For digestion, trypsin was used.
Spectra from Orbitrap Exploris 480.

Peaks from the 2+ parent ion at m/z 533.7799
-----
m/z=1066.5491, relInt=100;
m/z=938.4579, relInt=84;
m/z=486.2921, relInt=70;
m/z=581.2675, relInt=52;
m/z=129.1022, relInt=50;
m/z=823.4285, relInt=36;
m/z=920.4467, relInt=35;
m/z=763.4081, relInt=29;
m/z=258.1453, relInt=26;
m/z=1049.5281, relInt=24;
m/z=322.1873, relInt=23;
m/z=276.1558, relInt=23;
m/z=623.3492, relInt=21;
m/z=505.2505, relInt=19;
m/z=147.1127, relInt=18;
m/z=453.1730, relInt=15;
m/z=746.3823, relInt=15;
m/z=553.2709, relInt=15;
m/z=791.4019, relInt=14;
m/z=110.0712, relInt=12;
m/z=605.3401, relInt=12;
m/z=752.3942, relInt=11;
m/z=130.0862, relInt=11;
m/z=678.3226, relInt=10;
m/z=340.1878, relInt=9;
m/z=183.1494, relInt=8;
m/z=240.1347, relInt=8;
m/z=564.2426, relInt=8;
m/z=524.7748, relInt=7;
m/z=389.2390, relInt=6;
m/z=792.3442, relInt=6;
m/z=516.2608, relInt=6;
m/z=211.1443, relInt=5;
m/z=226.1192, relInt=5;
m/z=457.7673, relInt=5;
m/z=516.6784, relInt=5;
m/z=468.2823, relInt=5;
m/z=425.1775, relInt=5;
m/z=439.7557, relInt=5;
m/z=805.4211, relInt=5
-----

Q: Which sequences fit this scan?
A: KDAEHPIEK
Conf.: high, 99%
Alternative assignments: none in contention

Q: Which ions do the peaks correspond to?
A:
110.07 → imm H
129.10 → y1-18
130.09 → y1-17
147.11 → y1
183.15 → int PI-28
211.14 → int PI
226.12 → b2-18
258.15 → y2-18
276.16 → y2
340.19 → int PIE
389.24 → y3
453.17 → int DAEH
468.28 → y4-18
486.29 → y4
524.77 → precursor-18^2+
553.27 → a5
564.24 → b5-17
581.27 → b5
605.34 → y5-18
623.35 → y5
678.32 → b6
752.39 → y6
763.41 → a7
791.40 → b7
805.42 → y7-18
823.43 → y7
920.45 → b8
938.46 → y8
1066.55 → precursor

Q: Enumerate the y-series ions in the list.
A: y1, y2, y3, y4, y5, y6, y7 and y8.

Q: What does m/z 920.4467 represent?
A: Ion b8 is the peak at m/z 920.4467: the first 8 residues (KDAEHPIE), charge 1+.

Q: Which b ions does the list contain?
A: b5, b6, b7 and b8.

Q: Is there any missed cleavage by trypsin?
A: 1: after K1.